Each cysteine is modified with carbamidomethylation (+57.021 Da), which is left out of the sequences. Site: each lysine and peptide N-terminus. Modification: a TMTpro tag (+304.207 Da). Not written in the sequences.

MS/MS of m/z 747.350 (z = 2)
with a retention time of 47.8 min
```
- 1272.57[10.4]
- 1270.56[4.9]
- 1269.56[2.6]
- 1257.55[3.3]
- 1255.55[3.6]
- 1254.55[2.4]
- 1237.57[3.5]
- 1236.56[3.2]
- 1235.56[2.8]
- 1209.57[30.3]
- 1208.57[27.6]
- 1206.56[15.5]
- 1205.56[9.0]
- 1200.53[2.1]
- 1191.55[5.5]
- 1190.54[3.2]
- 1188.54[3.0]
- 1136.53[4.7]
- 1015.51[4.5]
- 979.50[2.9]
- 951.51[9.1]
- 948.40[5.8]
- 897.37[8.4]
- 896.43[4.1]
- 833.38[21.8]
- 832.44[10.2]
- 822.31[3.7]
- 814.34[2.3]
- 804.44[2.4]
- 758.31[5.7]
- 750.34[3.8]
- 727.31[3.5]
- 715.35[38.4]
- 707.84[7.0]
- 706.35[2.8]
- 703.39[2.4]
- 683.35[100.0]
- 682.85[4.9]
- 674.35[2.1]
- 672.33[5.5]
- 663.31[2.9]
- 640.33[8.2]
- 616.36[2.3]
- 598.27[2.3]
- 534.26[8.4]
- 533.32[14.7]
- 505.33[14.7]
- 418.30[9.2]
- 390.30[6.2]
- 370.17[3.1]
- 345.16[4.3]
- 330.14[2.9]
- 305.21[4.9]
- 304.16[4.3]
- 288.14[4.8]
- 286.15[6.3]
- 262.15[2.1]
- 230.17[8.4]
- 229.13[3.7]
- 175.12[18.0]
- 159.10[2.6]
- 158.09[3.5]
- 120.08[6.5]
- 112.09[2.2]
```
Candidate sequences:
1. LDM(ox)SEFM(ox)ER, probability 65%
2. LDM(ox)SEYMER, probability 35%
The fragments do not clearly separate these candidates.
Fragment annotation, assuming the first: immonium R-NH3 112.09, immonium F 120.08, y1-NH3+ 158.09, y1+ 175.12, y2-H2O+ 286.15, y2+ 304.16, tag ion 305.21, a1+ 390.30, b1+ 418.30, a2+ 505.33, b2+ 533.32, y4-CH4SO+ 534.26, y4+ 598.27, b3-CH4SO+ 616.36, y5-CH4SO+ 663.31, b4-CH4SO+ 703.39, prec-CH4SO++ 715.35, y5+ 727.31, y6-CH4SO+ 750.34, y6+ 814.34, b5-CH4SO+ 832.44, b5+ 896.43, y7-CH4SO+ 897.37, b6-CH4SO+ 979.50, b7+ 1190.54

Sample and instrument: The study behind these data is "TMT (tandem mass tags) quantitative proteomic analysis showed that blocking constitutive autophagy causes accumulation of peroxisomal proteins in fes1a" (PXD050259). The sample was obtained from Arabidopsis thaliana. Recorded for this sample: material: seedlings; medium: MS solid medium. The proteins underwent trypsin digestion. For these measurements the instrument was Q Exactive HF and fragmentation was done by HCD.